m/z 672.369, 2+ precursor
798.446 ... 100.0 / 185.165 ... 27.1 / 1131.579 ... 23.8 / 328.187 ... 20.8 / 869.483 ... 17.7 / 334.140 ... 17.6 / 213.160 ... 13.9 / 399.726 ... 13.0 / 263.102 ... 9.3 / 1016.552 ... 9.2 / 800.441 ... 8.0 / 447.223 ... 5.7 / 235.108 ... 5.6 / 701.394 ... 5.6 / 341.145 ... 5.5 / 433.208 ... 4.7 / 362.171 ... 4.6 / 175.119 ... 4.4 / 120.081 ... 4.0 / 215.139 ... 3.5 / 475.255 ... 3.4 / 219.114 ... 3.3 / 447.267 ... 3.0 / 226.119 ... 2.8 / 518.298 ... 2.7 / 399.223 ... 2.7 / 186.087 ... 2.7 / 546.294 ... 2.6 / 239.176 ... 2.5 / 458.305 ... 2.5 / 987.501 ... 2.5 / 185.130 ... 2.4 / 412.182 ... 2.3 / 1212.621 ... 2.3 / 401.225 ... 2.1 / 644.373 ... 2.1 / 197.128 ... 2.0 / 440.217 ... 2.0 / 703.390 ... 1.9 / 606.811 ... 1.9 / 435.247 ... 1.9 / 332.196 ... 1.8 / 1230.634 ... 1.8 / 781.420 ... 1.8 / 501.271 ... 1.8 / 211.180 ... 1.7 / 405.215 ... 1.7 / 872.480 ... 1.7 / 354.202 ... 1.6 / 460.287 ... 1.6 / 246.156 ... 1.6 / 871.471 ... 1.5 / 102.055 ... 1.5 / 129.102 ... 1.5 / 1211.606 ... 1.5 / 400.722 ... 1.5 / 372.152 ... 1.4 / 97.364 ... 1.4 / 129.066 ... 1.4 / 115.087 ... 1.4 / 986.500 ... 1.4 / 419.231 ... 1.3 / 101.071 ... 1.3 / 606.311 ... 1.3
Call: LVDFAPGGEVIAR - 0.99
Modifications: none
Formula: C61H98N16O18
Calculated mass: 1342.7245 Da
Bond coverage: 9 of 12
From protein: Glyoxalase/bleomycin resistance protein/dioxygenase (Pden_4708, A1BB75)
Precursor neutral mass: 1342.723 Da
Ion assignments:
798.446 ... 100.0 "y8" / 185.165 ... 27.1 "a2" / 1131.579 ... 23.8 "y11" / 328.187 ... 20.8 "b3" / 869.483 ... 17.7 "y9" / 334.140 ... 17.6 "int. DFA" / 213.160 ... 13.9 "b2" / 399.726 ... 13.0 "y8^2" / 263.102 ... 9.3 "int. DF" / 1016.552 ... 9.2 "y10" / 800.441 ... 8.0 "unassigned" / 447.223 ... 5.7 "unassigned" / 235.108 ... 5.6 "int. DF-CO" / 701.394 ... 5.6 "y7" / 341.145 ... 5.5 "int. PGGE" / 433.208 ... 4.7 "int. VDFA" / 362.171 ... 4.6 "int. VDF" / 175.119 ... 4.4 "y1" / 120.081 ... 4.0 "Imm-F" / 215.139 ... 3.5 "unassigned" / 475.255 ... 3.4 "b4" / 219.114 ... 3.3 "int. FA" / 447.267 ... 3.0 "unassigned" / 226.119 ... 2.8 "int. APG" / 518.298 ... 2.7 "a5" / 399.223 ... 2.7 "int. GEVI" / 186.087 ... 2.7 "unassigned" / 546.294 ... 2.6 "b5" / 239.176 ... 2.5 "unassigned" / 458.305 ... 2.5 "y4" / 987.501 ... 2.5 "unassigned" / 185.130 ... 2.4 "int. IA" / 412.182 ... 2.3 "unassigned" / 1212.621 ... 2.3 "unassigned" / 401.225 ... 2.1 "unassigned" / 644.373 ... 2.1 "y6" / 197.128 ... 2.0 "unassigned" / 440.217 ... 2.0 "int. PGGEV" / 703.390 ... 1.9 "unassigned" / 606.811 ... 1.9 "unassigned" / 435.247 ... 1.9 "y9^2" / 332.196 ... 1.8 "unassigned" / 1230.634 ... 1.8 "unassigned" / 781.420 ... 1.8 "y8-NH3" / 501.271 ... 1.8 "unassigned" / 211.180 ... 1.7 "unassigned" / 405.215 ... 1.7 "unassigned" / 872.480 ... 1.7 "unassigned" / 354.202 ... 1.6 "unassigned" / 460.287 ... 1.6 "unassigned" / 246.156 ... 1.6 "y2" / 871.471 ... 1.5 "unassigned" / 102.055 ... 1.5 "Imm-E" / 129.102 ... 1.5 "unassigned" / 1211.606 ... 1.5 "unassigned" / 400.722 ... 1.5 "unassigned" / 372.152 ... 1.4 "unassigned" / 97.364 ... 1.4 "unassigned" / 129.066 ... 1.4 "unassigned" / 115.087 ... 1.4 "unassigned" / 986.500 ... 1.4 "unassigned" / 419.231 ... 1.3 "unassigned" / 101.071 ... 1.3 "unassigned" / 606.311 ... 1.3 "unassigned"
Another precursor seems to contribute: GQMDQQIPQDAPGWVVSR, charge 3, m/z 671.33; its peaks: b2 186.087, y4 460.287, y6 703.390, y7 800.441, y9 986.500

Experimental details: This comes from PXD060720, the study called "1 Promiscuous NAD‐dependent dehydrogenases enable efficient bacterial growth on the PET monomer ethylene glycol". The analysed material came from Paracoccus denitrificans SD1. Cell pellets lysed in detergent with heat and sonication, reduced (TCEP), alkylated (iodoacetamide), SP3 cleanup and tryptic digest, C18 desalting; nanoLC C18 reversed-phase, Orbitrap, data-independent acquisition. Recorded for this sample: material: cells. Enzymatic digestion was performed using trypsin. The spectra come from Orbitrap Exploris 480, and fragmentation was by HCD.